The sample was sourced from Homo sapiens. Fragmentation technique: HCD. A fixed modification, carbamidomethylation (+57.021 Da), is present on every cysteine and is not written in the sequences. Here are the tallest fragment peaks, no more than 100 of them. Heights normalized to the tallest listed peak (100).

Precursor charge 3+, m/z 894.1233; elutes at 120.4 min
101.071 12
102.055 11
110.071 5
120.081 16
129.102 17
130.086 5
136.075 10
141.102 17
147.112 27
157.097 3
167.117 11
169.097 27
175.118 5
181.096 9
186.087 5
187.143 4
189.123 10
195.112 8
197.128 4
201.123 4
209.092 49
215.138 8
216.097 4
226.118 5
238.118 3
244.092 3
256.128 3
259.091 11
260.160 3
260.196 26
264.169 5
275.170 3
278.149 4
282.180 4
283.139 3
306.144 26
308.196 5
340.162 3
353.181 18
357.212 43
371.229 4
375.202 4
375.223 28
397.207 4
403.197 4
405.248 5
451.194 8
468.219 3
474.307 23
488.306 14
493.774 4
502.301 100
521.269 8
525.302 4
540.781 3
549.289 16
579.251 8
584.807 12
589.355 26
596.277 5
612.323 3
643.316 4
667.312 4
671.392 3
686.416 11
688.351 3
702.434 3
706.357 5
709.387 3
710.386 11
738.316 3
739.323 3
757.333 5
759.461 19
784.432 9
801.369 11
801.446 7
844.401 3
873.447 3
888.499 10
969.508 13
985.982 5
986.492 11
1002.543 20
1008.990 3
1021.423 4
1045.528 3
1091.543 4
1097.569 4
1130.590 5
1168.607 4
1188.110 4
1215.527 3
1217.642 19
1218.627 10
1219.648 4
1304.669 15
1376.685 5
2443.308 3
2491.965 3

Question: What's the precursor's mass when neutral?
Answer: Take the m/z, subtract 1.00728, multiply what remains by 3, and you get 2679.348 Da.

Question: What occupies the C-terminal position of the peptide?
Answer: That is lysine (K).

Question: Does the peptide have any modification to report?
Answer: Yes. Mods: cyclisation to pyroglutamate on the N-terminus.

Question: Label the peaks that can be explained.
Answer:
m/z 147.112: y1 +K
m/z 260.196: y2 +L
m/z 375.223: y3 +D
m/z 488.306: y4 +I
m/z 589.355: y5 +T
m/z 702.434: y6 +L
m/z 759.461: y7 +G
m/z 888.499: y8 +E
m/z 1002.543: y9 +N
m/z 1130.590: y10 +Q
m/z 1217.642: y11 +S
m/z 1304.669: y12 +S
m/z 688.351: y13++ +A
m/z 985.982: y19++
m/z 1188.110: y23++
m/z 209.092: b2 +(-17.03)-QP
m/z 306.144: b3 +P
m/z 403.197: b4 +P
m/z 710.386: b7 +PPI
m/z 1376.685: b14
m/z 129.102: y1-H2O
m/z 130.086: y1-NH3
m/z 357.212: y3-H2O
m/z 371.229: y7-H2O++
m/z 181.096: a2
m/z 278.149: a3
m/z 375.202: a4
m/z 282.180: int. IPA
m/z 283.139: int. PAN
m/z 308.196: int. PPI
m/z 340.162: int. PANG
m/z 405.248: int. PPPI
m/z 468.219: int. PANGQ
m/z 502.301: int. PPPPI
m/z 596.277: int. PANGQQ
m/z 101.071: Imm-Q
m/z 102.055: Imm-E
m/z 986.492: y19++ iso1

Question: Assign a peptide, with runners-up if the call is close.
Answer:
1. (-17.03)-QPPPPPIPANGQQASSQNEGLTIDLK (prob. 0.99)